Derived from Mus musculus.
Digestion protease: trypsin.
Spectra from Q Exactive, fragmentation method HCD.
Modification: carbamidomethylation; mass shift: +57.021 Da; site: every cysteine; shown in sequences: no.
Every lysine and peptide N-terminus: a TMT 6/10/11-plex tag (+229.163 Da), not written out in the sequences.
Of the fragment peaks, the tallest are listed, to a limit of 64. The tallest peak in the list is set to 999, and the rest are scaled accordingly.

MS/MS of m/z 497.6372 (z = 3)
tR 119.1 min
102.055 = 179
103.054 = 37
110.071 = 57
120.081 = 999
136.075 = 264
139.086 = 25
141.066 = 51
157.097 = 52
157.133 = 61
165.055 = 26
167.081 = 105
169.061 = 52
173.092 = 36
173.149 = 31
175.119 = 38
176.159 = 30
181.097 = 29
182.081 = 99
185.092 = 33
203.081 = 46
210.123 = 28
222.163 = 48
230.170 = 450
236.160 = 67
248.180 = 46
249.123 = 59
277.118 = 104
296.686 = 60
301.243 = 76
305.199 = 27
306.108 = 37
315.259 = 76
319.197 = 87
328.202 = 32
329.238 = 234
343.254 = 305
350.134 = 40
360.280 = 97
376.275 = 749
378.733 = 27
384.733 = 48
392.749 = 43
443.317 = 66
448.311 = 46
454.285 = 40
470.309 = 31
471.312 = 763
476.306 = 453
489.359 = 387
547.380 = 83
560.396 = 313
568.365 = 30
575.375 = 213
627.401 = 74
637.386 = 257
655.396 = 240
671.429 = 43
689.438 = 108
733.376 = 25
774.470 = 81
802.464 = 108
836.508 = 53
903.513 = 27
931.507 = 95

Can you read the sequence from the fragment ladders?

A neutral mass of 1489.890 Da follows from the precursor at m/z 497.6372 with charge 3+.

y ladder as read from the C-terminus, with water plus a proton (19.018) as the base:
y1 376.275: +357.257 = K(+229.16)
y2 489.359: +113.084 = L/I
y3 560.396: +71.037 = A
y4 689.438: +129.042 = E
y5 836.508: +147.070 = F
What remains between the final y ion and the whole peptide (MH+)? 654.39 = an unassigned stretch

For the b series, read from the N-terminus and start from a proton (1.007):
b1 343.254: +342.247 = L/I with the terminal +229.16
b2 471.312: +128.058 = Q
b3 568.365: +97.053 = P
b4 655.396: +87.031 = S
b5 802.464: +147.068 = F
b6 931.507: +129.043 = E
From the last b ion to the whole peptide (MH+, less water): 541.38 = an unassigned stretch

The assignment is LQPSFEALK, and calculation gives its mass as 1489.891 Da. The masses do not tell L from I, so that choice is not read from the ladders.

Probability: 99%
Fragment matches: 120.081 -> immonium F | 471.312 -> b2+ | 376.275 -> y1+ | 230.170 -> whole tag | 489.359 -> y2+ | 560.396 -> y3+ | 343.254 -> b1+ | 637.386 -> b4-H2O+ | 655.396 -> b4+ | 102.055 -> immonium E | 689.438 -> y4+ | 802.464 -> b5+ | 167.081 -> int. PS-H2O | 277.118 -> int. FE | 931.507 -> b6+ | 774.470 -> a5+ | 315.259 -> a1+ | 627.401 -> a4+ | 443.317 -> a2+ | 249.123 -> int. FE-CO | 836.508 -> y5+ | 157.097 -> int. PS-CO | 671.429 -> y4-H2O+ | 454.285 -> b2-NH3+ | 185.092 -> int. PS | 568.365 -> b3+ | 903.513 -> a6+